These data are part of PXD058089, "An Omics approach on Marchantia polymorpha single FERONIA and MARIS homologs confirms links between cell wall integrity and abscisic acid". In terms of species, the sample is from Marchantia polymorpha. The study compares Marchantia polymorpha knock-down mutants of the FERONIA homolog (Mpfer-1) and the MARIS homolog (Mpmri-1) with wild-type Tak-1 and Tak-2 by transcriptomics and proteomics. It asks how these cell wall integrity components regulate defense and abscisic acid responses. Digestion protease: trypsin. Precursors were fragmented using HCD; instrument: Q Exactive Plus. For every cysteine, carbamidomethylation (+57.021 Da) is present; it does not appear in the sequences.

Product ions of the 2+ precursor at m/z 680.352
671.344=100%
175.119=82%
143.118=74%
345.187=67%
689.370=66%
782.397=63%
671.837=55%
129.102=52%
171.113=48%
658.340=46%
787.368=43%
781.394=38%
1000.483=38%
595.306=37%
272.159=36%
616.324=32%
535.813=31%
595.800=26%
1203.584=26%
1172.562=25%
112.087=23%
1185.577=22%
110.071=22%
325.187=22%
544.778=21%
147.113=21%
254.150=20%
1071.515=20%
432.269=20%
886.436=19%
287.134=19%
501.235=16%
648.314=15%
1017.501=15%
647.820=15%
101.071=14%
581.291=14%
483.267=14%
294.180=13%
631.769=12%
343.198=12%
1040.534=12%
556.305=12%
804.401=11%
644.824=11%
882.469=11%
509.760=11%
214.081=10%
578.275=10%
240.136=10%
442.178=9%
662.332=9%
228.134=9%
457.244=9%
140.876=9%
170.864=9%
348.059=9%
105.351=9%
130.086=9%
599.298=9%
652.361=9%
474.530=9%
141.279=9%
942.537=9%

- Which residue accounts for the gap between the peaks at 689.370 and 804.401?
  The separation is 115.031, consistent with aspartate (D) at residue mass 115.027.

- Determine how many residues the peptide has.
  Its length is 12 residues.

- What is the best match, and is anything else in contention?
  1) AVTANVDQETRR, 99%

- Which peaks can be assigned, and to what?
  y1+ = 175.12 | y3+ = 432.27 | y5+ = 689.37 | y6+ = 804.40 | y8+ = 1017.50 | y9++ = 544.78 | y10++ = 595.31 | y11++ = 644.82 | b2+ = 171.11 | b3+ = 272.16 | b4+ = 343.20 | b5+ = 457.24 | b6+ = 556.31 | b7+ = 671.34 | b11+ = 1185.58 | y6-NH3+ = 787.37 | y7-NH3+ = 886.44 | y8-NH3+ = 1000.48 | y9-NH3+ = 1071.52 | y10-NH3+ = 1172.56 | b3-H2O+ = 254.15 | b4-H2O+ = 325.19 | b8-H2O+ = 781.39 | a2+ = 143.12 | prec-NH3++ = 671.84 | internal-TAN = 287.13 | imm. Q = 101.07 | imm. R-NH3 = 112.09

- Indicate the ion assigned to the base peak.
  What appears at m/z 671.344 is b7+, namely the first 7 residues (AVTANVD), charge 1+.